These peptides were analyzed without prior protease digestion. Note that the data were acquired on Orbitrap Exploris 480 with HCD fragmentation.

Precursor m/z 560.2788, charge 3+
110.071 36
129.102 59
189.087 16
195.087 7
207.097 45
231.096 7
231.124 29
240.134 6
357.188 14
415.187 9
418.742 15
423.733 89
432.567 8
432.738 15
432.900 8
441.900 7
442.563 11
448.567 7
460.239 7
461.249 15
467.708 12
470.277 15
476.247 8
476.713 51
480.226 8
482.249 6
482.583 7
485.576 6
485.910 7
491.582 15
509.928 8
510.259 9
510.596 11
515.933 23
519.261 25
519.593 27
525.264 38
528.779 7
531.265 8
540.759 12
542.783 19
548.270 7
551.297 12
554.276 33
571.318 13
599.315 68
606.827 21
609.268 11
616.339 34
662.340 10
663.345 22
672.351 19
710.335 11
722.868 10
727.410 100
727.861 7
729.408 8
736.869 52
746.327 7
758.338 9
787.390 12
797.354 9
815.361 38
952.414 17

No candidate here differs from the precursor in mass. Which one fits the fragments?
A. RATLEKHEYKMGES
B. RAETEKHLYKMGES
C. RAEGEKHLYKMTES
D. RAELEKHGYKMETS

It is D, RAELEKHGYKMETS. The counts of b and y ions that match are 4 for A, 3 for B, 8 for C and 17 for D.

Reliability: near certain
Peak labels: 727.410 = b6+ | 423.733 = b7-H2O++ | 599.315 = b5+ | 736.869 = b12++ | 476.713 = y8++ | 207.097 = y2+ | 815.361 = y7+ | 110.071 = Imm-H | 554.276 = parent-H2O+++ | 663.345 = b11-H2O++ | 606.827 = b10++ | 672.351 = b11++ | 542.783 = b9++ | 952.414 = y8+ | 189.087 = y2-H2O+ | 470.277 = b4+ | 461.249 = b8++ | 432.738 = b7++ | 357.188 = b3+ | 571.318 = a5+ | 540.759 = y9++ | 467.708 = y8-H2O++ | 787.390 = b13++ | 758.338 = y6+ | 797.354 = y7-H2O+ | 480.226 = int(GYKM) | 231.096 = int(ET) | 195.087 = int(HG) | 727.861 = b12-H2O++